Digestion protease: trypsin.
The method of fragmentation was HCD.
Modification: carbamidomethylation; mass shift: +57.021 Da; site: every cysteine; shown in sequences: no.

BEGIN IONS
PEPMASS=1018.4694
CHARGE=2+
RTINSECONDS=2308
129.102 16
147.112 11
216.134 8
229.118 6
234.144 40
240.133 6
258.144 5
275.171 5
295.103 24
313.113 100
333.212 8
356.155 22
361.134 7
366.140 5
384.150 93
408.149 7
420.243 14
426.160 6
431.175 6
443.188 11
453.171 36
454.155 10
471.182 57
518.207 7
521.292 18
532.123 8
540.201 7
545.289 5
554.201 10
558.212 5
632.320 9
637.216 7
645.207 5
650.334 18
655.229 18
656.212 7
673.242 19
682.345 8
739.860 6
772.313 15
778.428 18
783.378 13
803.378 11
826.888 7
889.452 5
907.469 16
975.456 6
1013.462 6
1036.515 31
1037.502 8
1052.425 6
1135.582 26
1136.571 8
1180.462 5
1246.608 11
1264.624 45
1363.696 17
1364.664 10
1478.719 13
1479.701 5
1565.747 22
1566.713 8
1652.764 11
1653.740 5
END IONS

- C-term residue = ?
  Lysine (K)

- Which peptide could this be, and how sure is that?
  (pyro)-QSNASSDVEVEEKETSVSK, probability 0.99

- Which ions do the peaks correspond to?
  129.102 = y1-H2O, 147.112 = y1, 216.134 = y2-H2O, 229.118 = int(VE), 234.144 = y2, 240.133 = int(EK-H2O), 258.144 = int(EK), 295.103 = b3-H2O, 313.113 = b3, 333.212 = y3, 356.155 = a4, 361.134 = int(ASSD), 366.140 = b4-H2O, 384.150 = b4, 420.243 = y4, 431.175 = int(SDVE), 443.188 = a5, 453.171 = b5-H2O, 454.155 = b5-NH3, 471.182 = b5, 521.292 = y5, 540.201 = b6-H2O, 558.212 = b6, 632.320 = y6-H2O, 650.334 = y6, 655.229 = b7-H2O, 656.212 = b7-NH3, 673.242 = b7, 682.345 = y12^2, 739.860 = y13^2, 772.313 = b8, 778.428 = y7, 783.378 = y14^2, 826.888 = y15^2, 889.452 = y8-H2O, 907.469 = y8, 1036.515 = y9, 1135.582 = y10, 1246.608 = y11-H2O, 1264.624 = y11, 1363.696 = y12, 1478.719 = y13, 1565.747 = y14

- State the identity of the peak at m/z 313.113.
  m/z 313.113: b3, the first 3 residues (QSN), charge 1+.

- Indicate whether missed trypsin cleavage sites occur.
  The chain stayed uncut after K13, which makes 1.